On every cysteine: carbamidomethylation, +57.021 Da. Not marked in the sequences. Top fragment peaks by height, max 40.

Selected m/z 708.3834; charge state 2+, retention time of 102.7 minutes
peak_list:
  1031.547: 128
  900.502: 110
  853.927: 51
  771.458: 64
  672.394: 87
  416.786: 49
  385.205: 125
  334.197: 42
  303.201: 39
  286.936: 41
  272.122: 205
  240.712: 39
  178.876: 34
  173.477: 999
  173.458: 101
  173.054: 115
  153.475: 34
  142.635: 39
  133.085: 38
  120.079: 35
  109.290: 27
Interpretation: [Carbamyl]-EVLMEVAQGLGVK (confidence 90%)
Precursor error: +2.3 ppm; Backbone bonds with an ion: 7 of 12; Protein: Purine nucleoside phosphorylase (H4Q32_005270, A0ABQ8N341); Protein's organism: Labeo rohita; Residues the ladder does not order: A7-L10, G11-K13
Peak assignments:
| m/z | ion |
|---|---|
| 303.201 | y_3 +GVK |
| 672.394 | y_7 |
| 771.458 | y_8 +V |
| 900.502 | y_9 +E |
| 1031.547 | y_10 +M |
| 173.054 | b_1 +[Carbamyl]-E |
| 272.122 | b_2 +V |
| 385.205 | b_3 +L |

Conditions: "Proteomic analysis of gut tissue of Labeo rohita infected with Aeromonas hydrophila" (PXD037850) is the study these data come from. The sample under study is from Labeo rohita. Conditions of this sample: material: intestine tissue; treatment: vehicle (PBS injection); time: 48 hours post infection. Digestion was done with trypsin. Instrument = Orbitrap Fusion; fragmentation = HCD.